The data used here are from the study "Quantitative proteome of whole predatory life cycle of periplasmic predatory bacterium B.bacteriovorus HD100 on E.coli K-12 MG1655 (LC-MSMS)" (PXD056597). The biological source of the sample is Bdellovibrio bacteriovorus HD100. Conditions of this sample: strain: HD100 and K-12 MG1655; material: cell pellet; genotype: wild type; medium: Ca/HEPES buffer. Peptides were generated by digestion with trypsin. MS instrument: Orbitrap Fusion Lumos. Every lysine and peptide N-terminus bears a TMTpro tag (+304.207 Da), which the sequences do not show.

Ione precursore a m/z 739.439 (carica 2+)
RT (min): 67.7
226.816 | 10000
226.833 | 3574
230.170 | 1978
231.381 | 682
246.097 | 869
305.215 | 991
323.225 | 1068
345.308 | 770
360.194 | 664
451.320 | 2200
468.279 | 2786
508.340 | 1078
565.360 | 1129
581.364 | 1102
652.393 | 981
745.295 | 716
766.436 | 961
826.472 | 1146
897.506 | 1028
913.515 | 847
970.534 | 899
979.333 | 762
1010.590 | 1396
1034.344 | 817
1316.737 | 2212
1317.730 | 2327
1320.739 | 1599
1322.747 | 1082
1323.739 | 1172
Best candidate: YLANFGGK, probability 99%
Chemical formula: C57[13C]14H110N12[15N]4O17
Theoretical neutral mass: 1476.8586 Da
Explained intensity: 35%
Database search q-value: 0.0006
Species: Bdellovibrio bacteriovorus
Order not shown by the fragments: none
Ion assignments: 305.215 -> cleaved tag, 451.320 -> y1, 468.279 -> b1, 508.340 -> y2, 565.360 -> y3, 581.364 -> b2, 652.393 -> b3, 766.436 -> b4, 826.472 -> y5, 897.506 -> y6, 913.515 -> b5, 970.534 -> b6, 1010.590 -> y7